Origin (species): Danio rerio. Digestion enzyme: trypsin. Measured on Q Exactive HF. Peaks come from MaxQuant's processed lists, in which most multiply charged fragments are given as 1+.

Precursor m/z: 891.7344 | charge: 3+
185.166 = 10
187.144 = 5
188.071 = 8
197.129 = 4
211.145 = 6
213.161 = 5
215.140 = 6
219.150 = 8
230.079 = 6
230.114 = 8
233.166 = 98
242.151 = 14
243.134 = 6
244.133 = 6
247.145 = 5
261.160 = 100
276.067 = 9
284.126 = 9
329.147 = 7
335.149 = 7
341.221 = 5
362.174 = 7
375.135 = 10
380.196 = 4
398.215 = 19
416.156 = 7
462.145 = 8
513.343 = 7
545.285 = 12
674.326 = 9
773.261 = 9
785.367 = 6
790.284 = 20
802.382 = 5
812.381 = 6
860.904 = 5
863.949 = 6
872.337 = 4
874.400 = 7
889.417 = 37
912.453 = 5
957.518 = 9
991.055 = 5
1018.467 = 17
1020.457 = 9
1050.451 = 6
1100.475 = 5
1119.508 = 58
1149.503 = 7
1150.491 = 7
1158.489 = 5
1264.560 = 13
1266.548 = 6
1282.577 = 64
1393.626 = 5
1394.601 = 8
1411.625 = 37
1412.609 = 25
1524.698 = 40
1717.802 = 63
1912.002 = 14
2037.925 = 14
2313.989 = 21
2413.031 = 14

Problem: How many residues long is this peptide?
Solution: The peptide is 21 residues long.

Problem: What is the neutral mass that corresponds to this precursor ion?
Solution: 2672.181 Da, i.e. (m/z − 1.00728) × 3.

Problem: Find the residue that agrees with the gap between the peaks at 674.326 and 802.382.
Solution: The match is glutamine (Q): gap 128.056, residue mass 128.059.

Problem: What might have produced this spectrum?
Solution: LFVDC(cam)WDNVLEYTESQEFHNK
ID confidence: 99%

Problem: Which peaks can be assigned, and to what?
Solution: 185.166 internal-VL-CO | 213.161 internal-VL | 215.140 internal-LE-CO | 219.150 internal-FV-CO | 230.079 internal-DN | 233.166 a2 | 243.134 internal-LE | 244.133 y2-NH3 | 247.145 internal-FV | 261.160 b2 | 276.067 internal-DC(cam) | 329.147 y5-NH3++ | 362.174 internal-FVD | 375.135 internal-VDC(cam) | 398.215 y3 | 416.156 internal-WDN | 462.145 internal-DC(cam)W | 545.285 y4 | 674.326 y5 | 785.367 y6-NH3 | 802.382 y6 | 812.381 y13++ | 860.904 y14-NH3++ | 889.417 y7 | 1018.467 y8 | 1050.451 b8 | 1119.508 y9 | 1149.503 b9 | 1264.560 y10-H2O | 1282.577 y10 | 1393.626 y11-H2O | 1394.601 y11-NH3 | 1411.625 y11 | 1524.698 y12 | 2313.989 y18 | 2413.031 b19

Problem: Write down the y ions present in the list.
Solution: y3, y4, y5, y6, y7, y8, y9, y10, y11, y12, y13 and y18.